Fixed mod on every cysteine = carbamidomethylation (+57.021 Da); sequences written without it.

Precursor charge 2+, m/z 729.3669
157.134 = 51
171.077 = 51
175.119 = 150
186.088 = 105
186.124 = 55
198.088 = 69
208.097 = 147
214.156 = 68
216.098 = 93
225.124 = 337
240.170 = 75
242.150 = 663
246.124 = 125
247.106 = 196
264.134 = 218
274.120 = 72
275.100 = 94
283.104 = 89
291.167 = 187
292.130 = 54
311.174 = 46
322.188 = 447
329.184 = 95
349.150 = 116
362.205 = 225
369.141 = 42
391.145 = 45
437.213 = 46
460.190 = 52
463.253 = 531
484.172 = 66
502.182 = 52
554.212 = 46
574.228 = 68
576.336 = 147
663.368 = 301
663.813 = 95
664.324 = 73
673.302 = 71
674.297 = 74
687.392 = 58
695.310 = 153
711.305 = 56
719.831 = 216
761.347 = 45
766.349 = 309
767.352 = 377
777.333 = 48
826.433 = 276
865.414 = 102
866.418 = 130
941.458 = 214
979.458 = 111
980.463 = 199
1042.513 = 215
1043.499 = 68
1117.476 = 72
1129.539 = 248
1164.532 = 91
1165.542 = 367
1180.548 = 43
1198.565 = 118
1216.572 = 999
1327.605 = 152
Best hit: IQSSTDYSITAGSK
Posterior probability: 0.90
Competing matches: -
Elemental formula: C61H100N16O25
Theoretical neutral mass: 1456.7046 Da
From protein: L-lactate dehydrogenase (LDH, A7LBQ0)
Location: 76-89
Species: Bombyx mori
Neutral mass: 1456.719 Da
Order not shown by the fragments: I1-Q2, G12-K14
Annotation: [(291.167, "y3"), (362.205, "y4"), (463.253, "y5"), (576.336, "y6"), (663.368, "y7"), (826.433, "y8"), (941.458, "y9"), (1042.513, "y10"), (1129.539, "y11"), (1216.572, "y12"), (242.150, "b2"), (329.184, "b3"), (1198.565, "y12-H2O"), (1327.605, "y13-NH3"), (663.813, "y13-H2O++"), (225.124, "b2-NH3"), (311.174, "b3-H2O"), (214.156, "a2"), (198.088, "QS-H2O internal"), (216.098, "QS internal"), (391.145, "SSTD internal")]

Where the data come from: The sample was taken from Bombyx mori. Conditions of this sample: material: whole animal; time: egg, freshly laid (white); stage: egg. The protein sample was treated with trypsin for digestion. Spectra from Orbitrap Exploris 480, fragmentation method HCD.